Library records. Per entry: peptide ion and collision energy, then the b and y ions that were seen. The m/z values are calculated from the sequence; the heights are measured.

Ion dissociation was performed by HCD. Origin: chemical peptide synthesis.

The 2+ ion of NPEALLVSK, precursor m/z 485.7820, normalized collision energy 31
147.113(17.0) = y1
212.103(13.0) = b2
234.145(48.0) = y2
333.213(28.0) = y3
341.146(7.0) = b3
412.183(5.0) = b4
428.761(100.0) = y8^2
446.297(51.0) = y4
525.267(5.0) = b5
559.381(23.0) = y5
630.419(45.0) = y6
638.351(3.0) = b6
759.461(32.0) = y7
856.514(5.0) = y8

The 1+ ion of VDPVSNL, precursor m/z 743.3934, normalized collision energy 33
215.103(14.0) = b2
246.145(7.0) = y2
312.155(99.0) = b3
333.177(28.0) = y3
411.224(21.0) = b4
432.245(5.0) = y4
498.256(16.0) = b5
529.298(100.0) = y5
612.299(5.0) = b6
644.325(4.0) = y6

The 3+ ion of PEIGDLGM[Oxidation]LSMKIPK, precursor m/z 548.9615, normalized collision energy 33
147.113(15.0) = y1
227.103(65.0) = b2
244.166(100.0) = y2
308.696(1.0) = y5^2
340.187(9.0) = b3
352.212(6.0) = y6^2
357.250(10.0) = y3
397.208(2.0) = b4
408.754(4.0) = y7^2
482.272(5.0) = y8^2
485.345(6.0) = y4
510.783(7.0) = y9^2
512.235(24.0) = b5
567.325(9.0) = y10^2
616.385(10.0) = y5
624.838(3.0) = y11^2
625.319(5.0) = b6
653.349(15.0) = y12^2
682.341(23.0) = b7
701.359(5.0) = b13^2
703.417(28.0) = y6
709.891(16.0) = y13^2
774.412(7.0) = y14^2
816.501(13.0) = y7
829.376(7.0) = b8
942.460(2.0) = b9
963.537(2.0) = y8
1020.558(5.0) = y9
1029.492(2.0) = b10
1160.533(1.0) = b11
1288.628(1.0) = b12
1305.691(3.0) = y12

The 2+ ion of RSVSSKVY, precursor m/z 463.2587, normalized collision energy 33
182.081(25.0) = y1
281.150(15.0) = y2
323.188(9.0) = b6^2
343.209(3.0) = b3
372.722(59.0) = b7^2
430.241(13.0) = b4
517.273(46.0) = b5
645.368(100.0) = b6
744.436(10.0) = b7

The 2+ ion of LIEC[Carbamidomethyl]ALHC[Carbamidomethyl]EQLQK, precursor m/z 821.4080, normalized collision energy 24
147.113(26.0) = y1
227.175(24.0) = b2
275.171(30.0) = y2
356.218(8.0) = b3
388.255(23.0) = y3
516.314(15.0) = y4
587.286(27.0) = b5
627.784(29.0) = b10^2
643.803(46.0) = y10^2
645.357(10.0) = y5
684.326(21.0) = b11^2
700.370(18.0) = b6
708.324(100.0) = y11^2
748.355(13.0) = b12^2
764.866(18.0) = y12^2
805.387(38.0) = y6
837.429(27.0) = b7
942.446(89.0) = y7
997.459(9.0) = b8
1055.530(41.0) = y8
1126.567(14.0) = y9
1254.561(27.0) = b10
1286.598(18.0) = y10
1367.645(49.0) = b11
1415.641(31.0) = y11
1495.703(29.0) = b12